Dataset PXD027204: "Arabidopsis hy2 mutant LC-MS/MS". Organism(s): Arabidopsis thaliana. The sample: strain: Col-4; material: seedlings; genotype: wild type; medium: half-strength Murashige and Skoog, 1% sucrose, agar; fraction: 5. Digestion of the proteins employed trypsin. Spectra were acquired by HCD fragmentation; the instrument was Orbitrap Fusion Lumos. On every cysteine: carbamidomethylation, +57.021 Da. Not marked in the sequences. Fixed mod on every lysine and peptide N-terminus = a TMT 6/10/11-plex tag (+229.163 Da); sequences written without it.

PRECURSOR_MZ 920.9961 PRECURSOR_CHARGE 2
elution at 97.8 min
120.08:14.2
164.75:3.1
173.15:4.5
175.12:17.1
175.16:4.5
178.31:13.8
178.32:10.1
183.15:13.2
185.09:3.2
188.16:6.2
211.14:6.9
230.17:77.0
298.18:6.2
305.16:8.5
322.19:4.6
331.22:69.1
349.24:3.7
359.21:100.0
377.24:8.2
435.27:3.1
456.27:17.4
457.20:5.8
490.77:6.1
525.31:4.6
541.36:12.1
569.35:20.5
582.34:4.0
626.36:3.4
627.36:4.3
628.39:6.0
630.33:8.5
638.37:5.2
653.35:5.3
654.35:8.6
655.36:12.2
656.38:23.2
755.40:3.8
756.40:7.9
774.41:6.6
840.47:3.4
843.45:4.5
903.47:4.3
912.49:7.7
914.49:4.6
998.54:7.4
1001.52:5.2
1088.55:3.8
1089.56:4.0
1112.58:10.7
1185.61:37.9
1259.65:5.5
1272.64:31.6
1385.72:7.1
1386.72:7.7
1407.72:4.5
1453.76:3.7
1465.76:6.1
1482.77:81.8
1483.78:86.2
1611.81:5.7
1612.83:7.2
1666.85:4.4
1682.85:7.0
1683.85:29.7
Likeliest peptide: EPISPSSANFFLFR
Assignment confidence: 0.99
Other candidates: none
PTMs: only the fixed ones | Cleavages seen: 13 of 13 | Order not shown by the fragments: none
Assignments:
120.08:14.2 imm(F)
164.75:3.1 ?
173.15:4.5 ?
175.12:17.1 y1
175.16:4.5 ?
178.31:13.8 ?
178.32:10.1 ?
183.15:13.2 PI-CO internal
185.09:3.2 SP internal
188.16:6.2 ?
211.14:6.9 PI internal
230.17:77.0 cleaved tag
298.18:6.2 PIS internal
305.16:8.5 y2-NH3
322.19:4.6 y2
331.22:69.1 a1
349.24:3.7 ?
359.21:100.0 b1
377.24:8.2 ?
435.27:3.1 y3
456.27:17.4 b2
457.20:5.8 PSSAN internal
490.77:6.1 ?
525.31:4.6 ?
541.36:12.1 a3
569.35:20.5 b3
582.34:4.0 y4
626.36:3.4 ?
627.36:4.3 ?
628.39:6.0 a4
630.33:8.5 ?
638.37:5.2 b4-H2O
653.35:5.3 ?
654.35:8.6 ?
655.36:12.2 ?
656.38:23.2 b4
755.40:3.8 ?
756.40:7.9 ?
774.41:6.6 ?
840.47:3.4 b6
843.45:4.5 y6
903.47:4.3 ?
912.49:7.7 precursor-NH3(2+)
914.49:4.6 y7
998.54:7.4 b8
1001.52:5.2 y8
1088.55:3.8 y9
1089.56:4.0 y9 isotope
1112.58:10.7 b9
1185.61:37.9 y10
1259.65:5.5 b10
1272.64:31.6 y11
1385.72:7.1 y12
1386.72:7.7 y12 isotope
1407.72:4.5 ?
1453.76:3.7 ?
1465.76:6.1 y13-NH3
1482.77:81.8 y13
1483.78:86.2 y13 isotope
1611.81:5.7 ?
1612.83:7.2 ?
1666.85:4.4 ?
1682.85:7.0 ?
1683.85:29.7 ?